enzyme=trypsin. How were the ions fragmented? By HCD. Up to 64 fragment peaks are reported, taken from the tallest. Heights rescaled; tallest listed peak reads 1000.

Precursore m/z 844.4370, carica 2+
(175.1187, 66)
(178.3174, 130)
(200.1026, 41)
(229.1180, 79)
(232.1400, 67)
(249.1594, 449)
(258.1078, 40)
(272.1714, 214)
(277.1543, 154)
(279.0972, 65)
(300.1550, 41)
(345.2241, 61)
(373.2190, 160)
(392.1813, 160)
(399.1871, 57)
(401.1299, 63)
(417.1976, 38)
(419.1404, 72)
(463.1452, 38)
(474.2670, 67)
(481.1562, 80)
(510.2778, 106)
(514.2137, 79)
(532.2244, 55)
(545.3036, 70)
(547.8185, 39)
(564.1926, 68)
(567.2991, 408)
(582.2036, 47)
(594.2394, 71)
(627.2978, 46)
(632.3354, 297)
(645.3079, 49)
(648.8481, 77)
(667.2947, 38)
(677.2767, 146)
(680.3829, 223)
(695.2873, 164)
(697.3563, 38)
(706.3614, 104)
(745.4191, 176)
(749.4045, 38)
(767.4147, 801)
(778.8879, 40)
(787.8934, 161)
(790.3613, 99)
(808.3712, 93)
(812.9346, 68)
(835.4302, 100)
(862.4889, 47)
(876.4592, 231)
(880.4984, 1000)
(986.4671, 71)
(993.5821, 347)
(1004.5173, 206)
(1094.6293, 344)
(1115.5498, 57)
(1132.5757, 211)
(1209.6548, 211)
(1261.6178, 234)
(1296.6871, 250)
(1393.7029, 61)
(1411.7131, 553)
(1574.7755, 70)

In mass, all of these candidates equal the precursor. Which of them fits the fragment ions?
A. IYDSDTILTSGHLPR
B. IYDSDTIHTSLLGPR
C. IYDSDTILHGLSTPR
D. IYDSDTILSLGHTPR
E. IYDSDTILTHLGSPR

D
How many b and y ions match? 19 for A, 18 for B, 21 for C, 23 for D and 19 for E.

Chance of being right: 0.99
Labelled peaks:
175.1187 y_1
249.1594 a_2
272.1714 y_2
277.1543 b_2
279.0972 int. YD
373.2190 y_3
392.1813 b_3
417.1976 int. SDTI
419.1404 int. DSDT
481.1562 int. YDSD
510.2778 y_4
547.8185 y_10++
567.2991 y_5
594.2394 b_5
648.8481 y_12++
667.2947 a_6
677.2767 b_6-H2O
680.3829 y_6
695.2873 b_6
697.3563 y_13-H2O++
706.3614 y_13++
749.4045 y_7-H2O
767.4147 y_7
778.8879 y_14-H2O++
787.8934 y_14++
790.3613 b_7-H2O
808.3712 b_7
835.4302 parent-H2O++
862.4889 y_8-H2O
880.4984 y_8
993.5821 y_9
1094.6293 y_10
1209.6548 y_11
1296.6871 y_12
1393.7029 y_13-H2O
1411.7131 y_13
1574.7755 y_14